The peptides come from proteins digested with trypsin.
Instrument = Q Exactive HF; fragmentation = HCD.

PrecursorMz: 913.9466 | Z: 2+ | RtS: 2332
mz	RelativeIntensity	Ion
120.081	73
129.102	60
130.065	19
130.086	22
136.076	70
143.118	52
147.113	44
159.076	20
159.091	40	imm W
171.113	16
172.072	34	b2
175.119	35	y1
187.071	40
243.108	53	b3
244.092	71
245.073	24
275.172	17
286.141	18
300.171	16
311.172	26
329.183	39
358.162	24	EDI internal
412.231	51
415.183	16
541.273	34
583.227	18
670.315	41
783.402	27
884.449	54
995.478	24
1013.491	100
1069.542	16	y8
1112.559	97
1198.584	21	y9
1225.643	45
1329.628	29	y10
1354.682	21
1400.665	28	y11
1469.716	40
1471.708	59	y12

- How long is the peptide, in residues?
  The peptide has 16 residues.

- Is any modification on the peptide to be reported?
  The answer is no.

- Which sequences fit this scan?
  GNAIAAMEDITLWHER
Estimated confidence: almost certain, 99%
Other possibilities: nothing close
Another precursor seems to contribute: GEGIDELVETIEEHQK (2+), giving y1 147.113, b2 187.071, b3 244.092, y2 275.172, y3 412.231, y4 541.273, y5 670.315, y6 783.402, y7 884.449, y8 1013.491, y9 1112.559, y10 1225.643, y11 1354.682, y12 1469.716